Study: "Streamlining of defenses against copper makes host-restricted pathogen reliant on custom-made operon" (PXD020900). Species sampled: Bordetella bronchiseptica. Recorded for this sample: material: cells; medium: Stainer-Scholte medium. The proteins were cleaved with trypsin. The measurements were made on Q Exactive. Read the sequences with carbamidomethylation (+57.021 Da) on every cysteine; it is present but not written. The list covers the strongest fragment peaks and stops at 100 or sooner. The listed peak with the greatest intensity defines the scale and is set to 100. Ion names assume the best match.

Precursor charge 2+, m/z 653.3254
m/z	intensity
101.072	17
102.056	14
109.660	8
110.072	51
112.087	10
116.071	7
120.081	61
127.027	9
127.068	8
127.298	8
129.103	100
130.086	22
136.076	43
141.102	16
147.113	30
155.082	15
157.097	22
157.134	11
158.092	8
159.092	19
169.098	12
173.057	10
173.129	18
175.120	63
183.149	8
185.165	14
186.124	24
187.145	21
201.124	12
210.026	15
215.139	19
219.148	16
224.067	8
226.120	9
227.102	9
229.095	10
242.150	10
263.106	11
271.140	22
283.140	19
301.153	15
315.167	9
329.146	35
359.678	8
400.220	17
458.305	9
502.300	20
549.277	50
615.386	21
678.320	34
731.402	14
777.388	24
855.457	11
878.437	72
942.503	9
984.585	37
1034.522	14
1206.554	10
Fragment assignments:
- 175.120: y1 +R
- 549.277: y5
- 678.320: y6 +E
- 777.388: y7 +V
- 878.437: y8 +T
- 1034.522: y10 +GV
- 157.097: b2 +VG
- 329.146: b4 +DG
- 158.092: y1-NH3
- 129.103: a2
- 301.153: a4
- 102.056: immonium E
- 112.087: immonium R-NH3
- 136.076: immonium Y
Rank 1: VGDGVTVEGPYGR
Certainty: 99%
Could also be: none
Modified residues: none; Formula: C56H88N16O20; Monoisotopic mass: 1304.6361 Da; Protein: Ferric reductase-like transmembrane component (L490_1565, A0ABR4RDD6); Protein positions: 302-314; Neutral mass: 1304.636 Da; Order not fixed by the main ion series: V1-G2, G9-G12